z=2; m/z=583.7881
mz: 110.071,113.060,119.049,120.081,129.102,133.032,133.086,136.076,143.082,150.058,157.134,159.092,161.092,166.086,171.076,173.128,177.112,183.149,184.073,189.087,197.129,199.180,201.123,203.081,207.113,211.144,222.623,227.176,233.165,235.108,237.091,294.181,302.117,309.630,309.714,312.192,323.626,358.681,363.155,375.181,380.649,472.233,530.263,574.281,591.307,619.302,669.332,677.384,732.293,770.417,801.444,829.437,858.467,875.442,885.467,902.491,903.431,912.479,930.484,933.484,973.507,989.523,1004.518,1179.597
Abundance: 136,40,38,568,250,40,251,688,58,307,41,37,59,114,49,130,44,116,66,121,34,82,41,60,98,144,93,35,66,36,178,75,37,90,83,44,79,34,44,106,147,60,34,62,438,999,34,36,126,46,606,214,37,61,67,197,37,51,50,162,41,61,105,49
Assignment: RMSPFPLTSM (0.99)
Chemical formula: C51H83N13O14S2
Precursor mass error: -0.6 ppm
Explained intensity: 48%
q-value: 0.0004
Species: Homo sapiens
Observed mass: 1165.562 Da
Stretches of unproven order: R1-S3
Ion assignments: {"y(1)": 150.058, "y(2)": 237.091, "b(3)": 375.181, "b(4)": 472.233, "b(5)": 619.302, "b(6) 2+": 358.681, "b(7)": 829.437, "b(8)": 930.484, "y(5)-H2O": 530.263, "b(8)-H2O": 912.479, "a(5)": 591.307, "a(7)": 801.444, "a(8)": 902.491, "int(PLT-H2O)": 294.181, "int(PLT)": 312.192, "immonium F": 120.081}

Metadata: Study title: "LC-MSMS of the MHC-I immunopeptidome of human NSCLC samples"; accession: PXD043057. The analysed material came from Homo sapiens. Sample details: material: lung tumor tissue; clinical group: non-small cell lung carcinoma; extract: MHC class I immunoprecipitation (W6/32), eluted peptides. Protease: none. The spectra were recorded on orbitrap.